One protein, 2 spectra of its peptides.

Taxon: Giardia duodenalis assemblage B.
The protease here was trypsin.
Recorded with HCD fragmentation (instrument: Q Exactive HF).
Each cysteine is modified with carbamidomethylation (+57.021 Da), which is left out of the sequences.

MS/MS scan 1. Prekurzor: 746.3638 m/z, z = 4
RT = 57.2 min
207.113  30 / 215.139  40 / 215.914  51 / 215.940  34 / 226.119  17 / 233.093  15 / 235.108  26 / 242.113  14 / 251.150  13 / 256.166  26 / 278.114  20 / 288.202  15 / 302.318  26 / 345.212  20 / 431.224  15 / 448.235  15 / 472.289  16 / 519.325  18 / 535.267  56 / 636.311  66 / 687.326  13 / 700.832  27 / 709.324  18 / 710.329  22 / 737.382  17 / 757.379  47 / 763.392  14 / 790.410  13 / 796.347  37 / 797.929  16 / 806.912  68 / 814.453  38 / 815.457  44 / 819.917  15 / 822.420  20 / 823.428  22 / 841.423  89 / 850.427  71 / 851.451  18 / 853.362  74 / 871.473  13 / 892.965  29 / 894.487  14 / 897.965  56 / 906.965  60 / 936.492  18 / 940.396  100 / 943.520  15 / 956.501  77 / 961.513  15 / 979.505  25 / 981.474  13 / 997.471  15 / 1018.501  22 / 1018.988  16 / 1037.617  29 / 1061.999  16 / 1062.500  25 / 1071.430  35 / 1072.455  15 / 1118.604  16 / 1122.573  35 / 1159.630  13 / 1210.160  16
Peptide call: KLTCPTYGDLNHLVSLVMSGCTSCLR (secure, 99%)
Interpreted peaks: 215.139 int(LT), 251.150 int(HL), 288.202 y2, 448.235 y3, 535.267 y4, 636.311 y5, 700.832 b12²⁺, 757.379 b13²⁺, 796.347 y6, 806.912 b14²⁺, 841.423 b15-H2O²⁺, 850.427 b15²⁺, 853.362 y7, 897.965 b16-H2O²⁺, 906.965 b16²⁺, 940.396 y8, 956.501 b17²⁺, 1071.430 y9

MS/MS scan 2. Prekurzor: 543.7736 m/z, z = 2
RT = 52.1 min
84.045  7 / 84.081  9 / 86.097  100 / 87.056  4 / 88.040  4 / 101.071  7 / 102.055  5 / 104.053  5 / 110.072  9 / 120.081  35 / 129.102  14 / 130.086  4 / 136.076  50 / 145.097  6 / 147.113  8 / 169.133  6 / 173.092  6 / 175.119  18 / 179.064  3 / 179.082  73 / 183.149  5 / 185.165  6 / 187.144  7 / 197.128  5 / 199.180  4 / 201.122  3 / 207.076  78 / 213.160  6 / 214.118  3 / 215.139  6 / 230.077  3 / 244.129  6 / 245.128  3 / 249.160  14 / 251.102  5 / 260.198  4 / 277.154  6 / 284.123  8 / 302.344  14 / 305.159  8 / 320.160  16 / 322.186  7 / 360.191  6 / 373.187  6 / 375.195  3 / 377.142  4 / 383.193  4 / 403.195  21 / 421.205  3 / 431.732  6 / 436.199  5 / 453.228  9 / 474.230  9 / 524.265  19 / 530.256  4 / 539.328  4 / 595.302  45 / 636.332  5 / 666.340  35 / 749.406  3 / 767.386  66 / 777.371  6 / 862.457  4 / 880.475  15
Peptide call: (carb)-YLTAAAMFR (probable, 90%)
Interpreted peaks: 86.097 immonium L/I, 104.053 immonium M, 120.081 immonium F, 136.076 immonium Y, 145.097 int(TA-CO), 173.092 int(TA), 175.119 y1, 179.082 a1, 187.144 int(LT-CO), 197.128 int(LT-H2O), 207.076 b1, 214.118 int(AAA), 215.139 int(LT), 244.129 int(TAA), 305.159 y2-NH3, 320.160 b2, 322.186 y2, 375.195 y7-H2O²⁺, 403.195 b3-H2O, 421.205 b3, 431.732 y8-H2O²⁺, 436.199 y3-NH3, 453.228 y3, 474.230 b4-H2O, 524.265 y4, 595.302 y5, 666.340 y6, 767.386 y7, 862.457 y8-H2O, 880.475 y8

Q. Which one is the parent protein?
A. Tubulin beta chain (QR46_4886, A0A132NM57).

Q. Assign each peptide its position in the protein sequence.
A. KLTCPTYGDLNHLVSLVMSGCTSCLR (216-241), YLTAAAMFR (310-318).

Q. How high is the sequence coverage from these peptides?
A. A total of 35 of 447 residues (8%).